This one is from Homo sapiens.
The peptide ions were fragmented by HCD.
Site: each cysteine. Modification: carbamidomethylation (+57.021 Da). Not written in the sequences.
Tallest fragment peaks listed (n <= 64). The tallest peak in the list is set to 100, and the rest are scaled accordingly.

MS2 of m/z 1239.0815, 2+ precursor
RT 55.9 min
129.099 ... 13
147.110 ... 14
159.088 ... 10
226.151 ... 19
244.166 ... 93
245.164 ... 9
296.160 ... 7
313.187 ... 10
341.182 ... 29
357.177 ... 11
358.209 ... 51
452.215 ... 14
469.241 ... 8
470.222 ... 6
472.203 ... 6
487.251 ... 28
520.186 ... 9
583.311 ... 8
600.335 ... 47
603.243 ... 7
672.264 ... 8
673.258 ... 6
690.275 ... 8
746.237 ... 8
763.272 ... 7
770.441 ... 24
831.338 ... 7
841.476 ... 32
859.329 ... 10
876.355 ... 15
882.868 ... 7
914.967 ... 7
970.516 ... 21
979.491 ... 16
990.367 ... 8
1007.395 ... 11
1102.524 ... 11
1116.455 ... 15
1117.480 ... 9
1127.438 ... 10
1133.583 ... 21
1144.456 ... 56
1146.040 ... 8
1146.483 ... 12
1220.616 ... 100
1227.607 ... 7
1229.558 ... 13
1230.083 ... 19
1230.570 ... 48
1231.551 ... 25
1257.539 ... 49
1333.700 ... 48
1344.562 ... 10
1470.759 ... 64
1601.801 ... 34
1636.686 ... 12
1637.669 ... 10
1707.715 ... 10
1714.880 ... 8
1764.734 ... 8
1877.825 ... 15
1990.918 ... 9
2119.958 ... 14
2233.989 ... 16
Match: WSMDENLMHISYEAGILENPK 99%
Elemental formula: C109H165N27O35S2
Share of listed intensity explained: 83%
From protein: Argininosuccinate synthase (ASS1, P00966)
Protein's organism: Homo sapiens
Observed mass: 2476.148 Da
Residues the ladder does not order: M3-D4, P20-K21
Assignments:
129.099 ... 13 = none
147.110 ... 14 = none
159.088 ... 10 = none
226.151 ... 19 = none
244.166 ... 93 = y2+
245.164 ... 9 = none
296.160 ... 7 = none
313.187 ... 10 = none
341.182 ... 29 = y3-NH3+
357.177 ... 11 = internal-ENL
358.209 ... 51 = y3+
452.215 ... 14 = none
469.241 ... 8 = y4-H2O+
470.222 ... 6 = y4-NH3+
472.203 ... 6 = internal-DENL
487.251 ... 28 = y4+
520.186 ... 9 = b4+
583.311 ... 8 = y5-NH3+
600.335 ... 47 = y5+
603.243 ... 7 = none
672.264 ... 8 = none
673.258 ... 6 = none
690.275 ... 8 = none
746.237 ... 8 = none
763.272 ... 7 = b6+
770.441 ... 24 = y7+
831.338 ... 7 = none
841.476 ... 32 = y8+
859.329 ... 10 = b7-NH3+
876.355 ... 15 = b7+
882.868 ... 7 = b15++
914.967 ... 7 = y16++
970.516 ... 21 = y9+
979.491 ... 16 = y17++
990.367 ... 8 = b8-NH3+
1007.395 ... 11 = b8+
1102.524 ... 11 = y19++
1116.455 ... 15 = a9+
1117.480 ... 9 = none
1127.438 ... 10 = b9-NH3+
1133.583 ... 21 = y10+
1144.456 ... 56 = b9+
1146.040 ... 8 = y20++
1146.483 ... 12 = none
1220.616 ... 100 = y11+
1227.607 ... 7 = none
1229.558 ... 13 = none
1230.083 ... 19 = precursor-H2O++
1230.570 ... 48 = precursor-NH3++
1231.551 ... 25 = none
1257.539 ... 49 = b10+
1333.700 ... 48 = y12+
1344.562 ... 10 = b11+
1470.759 ... 64 = y13+
1601.801 ... 34 = y14+
1636.686 ... 12 = b13+
1637.669 ... 10 = none
1707.715 ... 10 = b14+
1714.880 ... 8 = y15+
1764.734 ... 8 = b15+
1877.825 ... 15 = b16+
1990.918 ... 9 = b17+
2119.958 ... 14 = b18+
2233.989 ... 16 = b19+